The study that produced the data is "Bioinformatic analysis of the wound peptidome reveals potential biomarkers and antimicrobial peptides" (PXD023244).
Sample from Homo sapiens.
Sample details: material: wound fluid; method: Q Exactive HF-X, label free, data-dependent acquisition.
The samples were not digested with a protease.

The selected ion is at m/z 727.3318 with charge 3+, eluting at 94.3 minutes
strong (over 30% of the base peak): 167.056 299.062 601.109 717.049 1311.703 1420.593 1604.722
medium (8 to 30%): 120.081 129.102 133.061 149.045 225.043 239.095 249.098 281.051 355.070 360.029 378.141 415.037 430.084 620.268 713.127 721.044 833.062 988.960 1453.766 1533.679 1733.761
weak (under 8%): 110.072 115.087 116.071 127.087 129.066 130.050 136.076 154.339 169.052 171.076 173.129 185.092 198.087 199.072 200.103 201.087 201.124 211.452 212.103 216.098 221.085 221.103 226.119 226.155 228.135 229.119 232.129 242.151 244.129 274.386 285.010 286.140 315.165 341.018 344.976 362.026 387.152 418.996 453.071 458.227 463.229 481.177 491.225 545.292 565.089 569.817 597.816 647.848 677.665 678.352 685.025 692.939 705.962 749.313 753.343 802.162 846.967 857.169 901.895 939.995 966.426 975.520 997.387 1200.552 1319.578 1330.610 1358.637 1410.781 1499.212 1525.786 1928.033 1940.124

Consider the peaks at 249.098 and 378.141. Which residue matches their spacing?
The step is 129.043; glutamate (E) has residue mass 129.043 and matches it.

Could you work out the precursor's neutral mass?
2178.974 Da, found by subtracting 1.00728 from the m/z and multiplying the difference by 3.

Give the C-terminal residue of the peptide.
Asparagine, written N.

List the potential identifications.
(-17.03)-QHELEEAEERADIAESQVN (99%)

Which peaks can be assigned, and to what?
| m/z | ion |
|---|---|
| 133.061 | y1 |
| 232.129 | y2 |
| 249.098 | b2 |
| 378.141 | b3 |
| 491.225 | b4 |
| 620.268 | b5 |
| 749.313 | b6 |
| 1420.593 | b12 |
| 1533.679 | b13 |
| 1604.722 | b14 |
| 1733.761 | b15 |
| 901.895 | b16-H2O²⁺ |
| 221.103 | a2 |
| 463.229 | a4 |
| 315.165 | internal SQV |
| 110.072 | H immonium |